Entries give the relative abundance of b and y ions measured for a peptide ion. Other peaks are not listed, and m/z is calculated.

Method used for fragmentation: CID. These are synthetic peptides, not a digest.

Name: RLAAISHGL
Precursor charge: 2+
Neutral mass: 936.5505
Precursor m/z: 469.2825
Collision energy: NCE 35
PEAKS
132.1019 <1> <y1>; 189.1234 <37> <y2>; 207.1108 <9> <y4^2+>; 263.1790 <2> <b5^2+>; 270.1924 <6> <b2>
299.1714 <1> <y6^2+>; 306.6950 <10> <b6^2+>; 326.1823 <167> <y3>; 341.2296 <19> <b3>; 375.2245 <657> <b7^2+>
391.2320 <4> <y8^2+>; 403.7352 <1000> <b8^2+>; 413.2143 <286> <y4>; 525.3508 <375> <b5>; 526.2984 <114> <y5>
597.3355 <14> <y6>; 612.3828 <650> <b6>; 668.3726 <16> <y7>; 749.4417 <104> <b7>; 781.4567 <19> <y8>
806.4631 <7> <b8>
$$$$

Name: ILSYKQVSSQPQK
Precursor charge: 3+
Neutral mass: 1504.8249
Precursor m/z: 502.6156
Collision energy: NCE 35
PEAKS
147.1128 <3> <y1>; 186.6157 <1> <y3^2+>; 227.1754 <98> <b2>; 250.6450 <1> <y4^2+>; 275.1714 <2> <y2>
294.1610 <5> <y5^2+>; 303.1865 <1> <b5^2+>; 314.2074 <10> <b3>; 337.6770 <14> <y6^2+>; 367.2158 <3> <b6^2+>
372.2242 <32> <y3>; 387.2112 <8> <y7^2+>; 416.7500 <16> <b7^2+>; 451.2405 <23> <y8^2+>; 460.2660 <29> <b8^2+>
477.2708 <12> <b4>; 500.2827 <1> <y4>; 503.7820 <1> <b9^2+>; 567.8113 <19> <b10^2+>; 587.3148 <56> <y5>
596.8196 <35> <y10^2+>; 605.3657 <7> <b5>; 616.3377 <15> <b11^2+>; 640.3357 <1000> <y11^2+>; 674.3468 <53> <y6>
680.3670 <16> <b12^2+>; 696.8777 <107> <y12^2+>; 733.4243 <9> <b6>; 773.4152 <8> <y7>; 832.4927 <7> <b7>
901.4738 <4> <y8>; 919.5247 <2> <b8>; 1006.5568 <1> <b9>; 1134.6154 <2> <b10>; 1231.6681 <1> <b11>
$$$$

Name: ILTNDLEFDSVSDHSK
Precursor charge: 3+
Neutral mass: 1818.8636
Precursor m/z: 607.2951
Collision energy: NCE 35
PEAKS
186.1055 <1> <y3^2+>; 227.1754 <40> <b2>; 234.1448 <3> <y2>; 287.1350 <1> <y5^2+>; 328.2231 <5> <b3>
336.6692 <2> <y6^2+>; 371.2037 <5> <y3>; 380.1852 <17> <y7^2+>; 437.6987 <4> <y8^2+>; 442.2660 <1> <b4>
486.2307 <7> <y4>; 511.2329 <19> <y9^2+>; 557.2930 <12> <b5>; 573.2627 <67> <y5>; 575.7542 <5> <y10^2+>
632.2962 <24> <y11^2+>; 670.3770 <1> <b6>; 672.3311 <10> <y6>; 689.8097 <20> <y12^2+>; 746.8312 <33> <y13^2+>
759.3632 <14> <y7>; 793.8703 <17> <b14^2+>; 797.3550 <1000> <y14^2+>; 799.4196 <11> <b7>; 837.3863 <6> <b15^2+>
853.8970 <125> <y15^2+>; 874.3901 <7> <y8>; 946.4880 <1> <b8>; 1021.4585 <4> <y9>; 1061.5150 <2> <b9>
1148.5470 <1> <b10>; 1263.5852 <1> <y11>; 1378.6121 <1> <y12>
$$$$

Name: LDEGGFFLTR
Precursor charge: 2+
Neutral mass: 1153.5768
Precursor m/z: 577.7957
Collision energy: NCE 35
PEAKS
175.1190 <37> <y1>; 229.1183 <433> <b2>; 276.1666 <358> <y2>; 342.1974 <7> <y5^2+>; 358.1609 <159> <b3>
389.2507 <447> <y3>; 399.2189 <2> <y7^2+>; 415.1823 <88> <b4>; 463.7402 <166> <y8^2+>; 472.2038 <83> <b5>
521.2536 <72> <y9^2+>; 536.3191 <802> <y4>; 619.2722 <166> <b6>; 683.3875 <319> <y5>; 740.4090 <452> <y6>
766.3406 <132> <b7>; 797.4304 <946> <y7>; 879.4247 <146> <b8>; 926.4730 <1000> <y8>; 980.4724 <55> <b9>
1041.5000 <209> <y9>
$$$$

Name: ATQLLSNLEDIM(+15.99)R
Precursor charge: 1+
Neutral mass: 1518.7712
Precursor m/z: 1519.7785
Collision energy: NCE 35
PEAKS
435.2384 <104> <y3>; 550.2654 <281> <y4>; 728.3937 <106> <b7>; 792.3920 <198> <y6>; 841.4778 <215> <b8>
906.4349 <125> <y7>; 970.5204 <376> <b9>; 993.4670 <163> <y8>; 1085.5474 <1000> <b10>; 1106.5510 <121> <y9>
1198.6313 <627> <b11>; 1219.6351 <184> <y10>; 1347.6937 <57> <y11>; 1448.7413 <133> <y12>
$$$$

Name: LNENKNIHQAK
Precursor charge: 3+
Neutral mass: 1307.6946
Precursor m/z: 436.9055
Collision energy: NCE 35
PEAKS
147.1128 <70> <y1>; 173.6079 <9> <y3^2+>; 218.1499 <22> <y2>; 228.1343 <86> <b2>; 242.1373 <29> <y4^2+>
298.6794 <57> <y5^2+>; 300.1610 <16> <b5^2+>; 346.2085 <89> <y3>; 355.7008 <61> <y6^2+>; 357.1768 <107> <b3>
357.1825 <107> <b6^2+>; 413.7245 <94> <b7^2+>; 419.7483 <711> <y7^2+>; 471.2198 <101> <b4>; 476.7698 <323> <y8^2+>
482.2540 <151> <b8^2+>; 483.2674 <200> <y4>; 541.2911 <572> <y9^2+>; 546.2833 <161> <b9^2+>; 581.8018 <199> <b10^2+>
596.3515 <64> <y5>; 598.3126 <1000> <y10^2+>; 599.3148 <166> <b5>; 710.3944 <61> <y6>; 713.3577 <69> <b6>
826.4418 <7> <b7>; 838.4894 <7> <y7>; 952.5323 <6> <y8>
$$$$

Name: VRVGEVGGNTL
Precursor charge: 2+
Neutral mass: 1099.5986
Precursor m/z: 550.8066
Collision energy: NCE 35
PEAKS
233.1496 <99> <y2>; 256.1768 <76> <b2>; 271.1583 <7> <b5^2+>; 320.6925 <5> <b6^2+>; 347.1925 <10> <y3>
349.2032 <5> <b7^2+>; 355.2452 <41> <b3>; 377.7140 <29> <b8^2+>; 404.2140 <26> <y4>; 412.2667 <42> <b4>
434.7354 <29> <b9^2+>; 461.2354 <99> <y5>; 485.2592 <779> <b10^2+>; 501.2724 <98> <y10^2+>; 541.3093 <1000> <b5>
560.3038 <45> <y6>; 640.3777 <193> <b6>; 689.3464 <11> <y7>; 697.3992 <51> <b7>; 746.3679 <26> <y8>
754.4206 <60> <b8>; 845.4363 <117> <y9>; 868.4636 <150> <b9>; 969.5112 <53> <b10>; 1001.5374 <2> <y10>
$$$$

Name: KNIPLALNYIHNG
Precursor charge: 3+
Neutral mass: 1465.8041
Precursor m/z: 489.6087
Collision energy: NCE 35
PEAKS
190.0822 <23> <y2>; 227.1446 <23> <b4^2+>; 243.1452 <77> <b2>; 283.6867 <46> <b5^2+>; 302.1479 <118> <y5^2+>
319.2052 <216> <b6^2+>; 327.1411 <282> <y3>; 356.2292 <233> <b3>; 359.1694 <314> <y6^2+>; 375.7473 <818> <b7^2+>
415.7114 <379> <y7^2+>; 432.7687 <315> <b8^2+>; 440.2252 <849> <y4>; 453.2820 <104> <b4>; 514.3004 <714> <b9^2+>
556.2984 <276> <y10^2+>; 566.3661 <251> <b5>; 570.8424 <179> <b10^2+>; 603.2885 <437> <y5>; 612.8404 <63> <y11^2+>
637.4032 <1000> <b6>; 639.3719 <178> <b11^2+>; 696.3933 <62> <b12^2+>; 717.3315 <623> <y6>; 750.4872 <259> <b7>
830.4155 <50> <y7>; 864.5302 <107> <b8>; 901.4526 <15> <y8>; 1014.5367 <2> <y9>; 1027.5935 <5> <b9>
1111.5895 <3> <y10>
$$$$

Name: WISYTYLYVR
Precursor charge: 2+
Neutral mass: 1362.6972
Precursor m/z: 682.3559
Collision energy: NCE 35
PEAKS
274.1874 <20> <y2>; 300.1707 <151> <b2>; 357.2027 <2> <y5^2+>; 387.2027 <28> <b3>; 437.2507 <91> <y3>
489.2582 <1> <y7^2+>; 550.2660 <71> <b4>; 550.3348 <71> <y4>; 589.3162 <3> <y9^2+>; 651.3137 <37> <b5>
713.3981 <119> <y5>; 814.3770 <151> <b6>; 814.4457 <151> <y6>; 927.4611 <27> <b7>; 977.5091 <107> <y7>
1064.5411 <1000> <y8>; 1090.5244 <9> <b8>; 1177.6252 <15> <y9>; 1189.5928 <9> <b9>
$$$$

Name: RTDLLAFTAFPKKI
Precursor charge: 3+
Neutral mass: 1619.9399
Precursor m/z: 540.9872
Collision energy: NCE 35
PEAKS
187.0951 <6> <b3^2+>; 243.1759 <37> <y4^2+>; 258.1561 <10> <b2>; 260.1969 <101> <y2>; 300.1792 <27> <b5^2+>
316.7101 <68> <y5^2+>; 335.6978 <72> <b6^2+>; 352.2287 <51> <y6^2+>; 373.1830 <99> <b3>; 388.2918 <47> <y3>
402.7525 <190> <y7^2+>; 409.2320 <95> <b7^2+>; 459.7558 <237> <b8^2+>; 476.2867 <315> <y8^2+>; 485.3446 <525> <y4>
486.2671 <562> <b4>; 495.2744 <62> <b9^2+>; 511.8053 <168> <y9^2+>; 568.3474 <18> <y10^2+>; 599.3511 <345> <b5>
617.3350 <16> <b11^2+>; 624.8893 <62> <y11^2+>; 632.4130 <410> <y5>; 670.3882 <817> <b6>; 681.3824 <17> <b12^2+>
682.4028 <21> <y12^2+>; 703.4501 <407> <y6>; 745.4299 <1000> <b13^2+>; 804.4978 <277> <y7>; 817.4567 <300> <b7>
918.5043 <63> <b8>; 951.5662 <143> <y8>; 989.5414 <153> <b9>; 1022.6033 <36> <y9>; 1135.6874 <3> <y10>
1136.6099 <121> <b10>; 1233.6626 <2> <b11>; 1361.7576 <13> <b12>; 1363.7983 <4> <y12>
$$$$

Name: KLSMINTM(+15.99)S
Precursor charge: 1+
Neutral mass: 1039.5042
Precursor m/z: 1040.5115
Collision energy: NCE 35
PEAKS
329.2183 <28> <b3>; 354.1329 <45> <y3>; 460.2588 <120> <b4>; 468.1759 <66> <y4>; 573.3429 <824> <b5>
581.2599 <117> <y5>; 687.3858 <465> <b6>; 712.3004 <95> <y6>; 788.4335 <720> <b7>; 799.3325 <164> <y7>
912.4165 <193> <y8>; 935.4689 <1000> <b8>
$$$$